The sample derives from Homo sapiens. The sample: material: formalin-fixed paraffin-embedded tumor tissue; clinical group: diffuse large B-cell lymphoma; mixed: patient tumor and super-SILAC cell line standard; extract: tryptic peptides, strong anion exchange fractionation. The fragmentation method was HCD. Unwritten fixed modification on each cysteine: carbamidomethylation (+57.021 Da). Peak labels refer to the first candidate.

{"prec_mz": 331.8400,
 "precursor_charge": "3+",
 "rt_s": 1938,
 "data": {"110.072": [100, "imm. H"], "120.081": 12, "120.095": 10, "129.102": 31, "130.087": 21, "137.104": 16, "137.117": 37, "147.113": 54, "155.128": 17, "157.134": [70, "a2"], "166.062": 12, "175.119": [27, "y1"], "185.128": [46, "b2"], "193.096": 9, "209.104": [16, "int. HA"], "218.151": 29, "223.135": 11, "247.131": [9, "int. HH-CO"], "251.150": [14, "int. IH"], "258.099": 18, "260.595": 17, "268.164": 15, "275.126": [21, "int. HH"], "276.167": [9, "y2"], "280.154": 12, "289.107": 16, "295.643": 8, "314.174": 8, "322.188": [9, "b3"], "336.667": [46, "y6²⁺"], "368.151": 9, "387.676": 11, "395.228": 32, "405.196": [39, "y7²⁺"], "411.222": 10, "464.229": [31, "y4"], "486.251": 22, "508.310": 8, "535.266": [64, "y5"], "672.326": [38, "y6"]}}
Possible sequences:
- AIHHAGMTR (confidence 99%)
Modified residues: none | Molecular formula: C41H68N16O11S | Precursor mass error: +0.8 ppm | Share of listed intensity explained: 55% | Cleavages seen: 6 of 8 | Protein: U5 small nuclear ribonucleoprotein 200 kDa helicase (SNRNP200, O75643) | Organism: Homo sapiens | Measured neutral mass: 992.498 Da | Residues whose order the peaks leave open: A1-I2, G6-M7